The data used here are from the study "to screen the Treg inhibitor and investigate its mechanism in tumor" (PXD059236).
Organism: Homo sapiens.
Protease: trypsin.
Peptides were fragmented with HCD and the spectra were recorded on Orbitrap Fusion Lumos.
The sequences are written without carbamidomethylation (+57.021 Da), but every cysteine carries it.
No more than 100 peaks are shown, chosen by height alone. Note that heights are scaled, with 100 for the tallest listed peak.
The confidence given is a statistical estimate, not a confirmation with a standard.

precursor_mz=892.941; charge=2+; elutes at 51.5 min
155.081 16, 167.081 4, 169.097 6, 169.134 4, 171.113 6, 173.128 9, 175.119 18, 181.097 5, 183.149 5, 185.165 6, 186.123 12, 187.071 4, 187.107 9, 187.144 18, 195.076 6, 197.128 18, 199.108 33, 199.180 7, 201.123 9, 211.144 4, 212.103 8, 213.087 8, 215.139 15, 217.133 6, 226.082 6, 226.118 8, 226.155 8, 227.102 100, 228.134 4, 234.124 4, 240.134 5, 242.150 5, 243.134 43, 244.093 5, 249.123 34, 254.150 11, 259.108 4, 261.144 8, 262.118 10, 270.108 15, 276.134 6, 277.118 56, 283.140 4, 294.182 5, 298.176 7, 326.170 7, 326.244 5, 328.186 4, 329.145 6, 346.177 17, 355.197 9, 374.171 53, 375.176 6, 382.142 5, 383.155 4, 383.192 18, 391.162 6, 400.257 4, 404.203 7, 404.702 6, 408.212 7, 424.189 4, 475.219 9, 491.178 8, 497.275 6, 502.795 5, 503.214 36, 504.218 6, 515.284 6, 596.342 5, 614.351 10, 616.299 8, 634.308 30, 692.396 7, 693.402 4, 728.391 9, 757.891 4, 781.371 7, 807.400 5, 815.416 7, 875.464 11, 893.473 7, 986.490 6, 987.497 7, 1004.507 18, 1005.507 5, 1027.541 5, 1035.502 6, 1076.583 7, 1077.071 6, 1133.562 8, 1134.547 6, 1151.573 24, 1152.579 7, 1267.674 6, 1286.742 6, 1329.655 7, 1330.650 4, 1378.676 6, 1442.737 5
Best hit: LTGKDVNFEFPEFQ(+0.98)L (prob. 0.98)
Molecular formula: C84H121N17O26 | Calculated monoisotopic mass: 1783.8669 Da | Bonds covered: 10 of 14 | Protein's organism: Homo sapiens | Observed mass: 1783.867 Da | Order not shown by the fragments: L1-T2, G3-K4, P11-E12, Q14-L15
Fragment ions:
ion	m/z
a2	187.14
b2-H2O	197.13
b2	215.14
y2-H2O	243.13
b3-H2O	254.15
y2	261.14
int DVN	329.15
int EFP	374.17
int EFP 13C	375.18
int NFE	391.16
b4	400.26
y3	408.21
int FEF	424.19
b5-H2O	497.28
int EFPE	503.21
int EFPE 13C	504.22
b5	515.28
b6-H2O	596.34
b6	614.35
y5-H2O	616.30
y5	634.31
b7	728.39
y6	781.37
b8	875.46
b9-H2O	986.49
b9-H2O 13C	987.50
b9	1004.51
b9 13C	1005.51
b10-H2O	1133.56
b10-NH3	1134.55
b10	1151.57
b10 13C	1152.58